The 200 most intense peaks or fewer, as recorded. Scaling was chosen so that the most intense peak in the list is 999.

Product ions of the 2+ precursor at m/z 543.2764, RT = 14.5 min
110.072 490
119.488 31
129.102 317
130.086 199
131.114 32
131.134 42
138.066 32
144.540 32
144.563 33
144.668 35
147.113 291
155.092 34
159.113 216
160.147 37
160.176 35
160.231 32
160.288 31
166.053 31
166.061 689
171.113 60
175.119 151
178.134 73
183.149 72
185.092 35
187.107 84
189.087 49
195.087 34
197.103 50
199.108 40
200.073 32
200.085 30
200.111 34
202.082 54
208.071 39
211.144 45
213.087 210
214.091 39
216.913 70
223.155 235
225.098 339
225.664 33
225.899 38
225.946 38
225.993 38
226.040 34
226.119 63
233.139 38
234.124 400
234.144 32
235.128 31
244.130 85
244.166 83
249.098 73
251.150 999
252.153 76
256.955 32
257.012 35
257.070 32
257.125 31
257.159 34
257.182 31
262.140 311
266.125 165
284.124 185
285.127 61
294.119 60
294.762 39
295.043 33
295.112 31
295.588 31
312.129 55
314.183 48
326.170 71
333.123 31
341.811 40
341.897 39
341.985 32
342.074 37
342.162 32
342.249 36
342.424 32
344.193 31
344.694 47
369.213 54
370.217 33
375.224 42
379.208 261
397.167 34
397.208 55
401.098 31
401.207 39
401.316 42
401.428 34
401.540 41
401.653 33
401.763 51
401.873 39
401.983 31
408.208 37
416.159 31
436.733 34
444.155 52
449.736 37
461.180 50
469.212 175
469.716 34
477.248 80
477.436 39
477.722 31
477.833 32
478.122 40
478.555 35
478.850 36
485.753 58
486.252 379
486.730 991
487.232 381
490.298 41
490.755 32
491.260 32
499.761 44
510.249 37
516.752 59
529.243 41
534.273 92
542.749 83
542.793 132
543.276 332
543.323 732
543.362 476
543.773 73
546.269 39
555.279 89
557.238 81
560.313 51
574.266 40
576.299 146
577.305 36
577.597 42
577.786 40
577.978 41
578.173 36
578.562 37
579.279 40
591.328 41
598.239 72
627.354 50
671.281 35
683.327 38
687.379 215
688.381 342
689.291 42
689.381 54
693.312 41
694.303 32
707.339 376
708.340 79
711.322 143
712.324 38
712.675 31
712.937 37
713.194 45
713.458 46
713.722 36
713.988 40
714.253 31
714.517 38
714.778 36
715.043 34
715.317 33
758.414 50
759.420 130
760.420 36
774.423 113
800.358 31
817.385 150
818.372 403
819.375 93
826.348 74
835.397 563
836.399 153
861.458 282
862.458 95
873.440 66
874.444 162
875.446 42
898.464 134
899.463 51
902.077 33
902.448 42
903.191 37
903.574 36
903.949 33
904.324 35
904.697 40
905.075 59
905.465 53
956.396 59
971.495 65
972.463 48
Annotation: 110.072 is H immonium, 129.102 is y1-18, 130.086 is y1-17, 147.113 is y1, 202.082 is int(SN), 223.155 is a2, 233.139 is b2-18, 244.130 is y2-18, 251.150 is b2, 252.153 is b2 13C, 262.140 is y2, 266.125 is int(HQ), 333.123 is int(MSN), 375.224 is y3, 379.208 is b3, 397.167 is int(HQM), 461.180 is int(QMSN), 477.722 is y8-18^2, 486.730 is y8^2, 487.232 is y8^2 13C, 510.249 is b4, 534.273 is precursor-18^2, 543.276 is precursor^2, 543.773 is precursor^2 13C, 576.299 is y5, 577.305 is y5 13C, 683.327 is a6, 693.312 is b6-18, 694.303 is b6-17, 707.339 is y6, 708.340 is y6 13C, 711.322 is b6, 712.324 is b6 13C, 817.385 is y7-18, 818.372 is y7-17, 819.375 is y7-17 13C, 835.397 is y7, 836.399 is y7 13C, 972.463 is y8
Best match: IHQMSNIDK
Posterior probability: 0.99
Modifications: none
Mass error: +4.3 ppm
Intensity explained: 41%
Bonds covered: 7 of 8
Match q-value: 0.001
Precursor neutral mass: 1084.538 Da
Order taken from the database: S5-N6

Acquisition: Sample source (organism): Phaffia rhodozyma. The sample: strain: CBS 6938; material: cells; time: 12 h culture; extract: K-ε-GG ubiquitin remnant peptide enrichment. Digestion protease: trypsin. For these measurements the instrument was Q Exactive HF-X and fragmentation was done by HCD.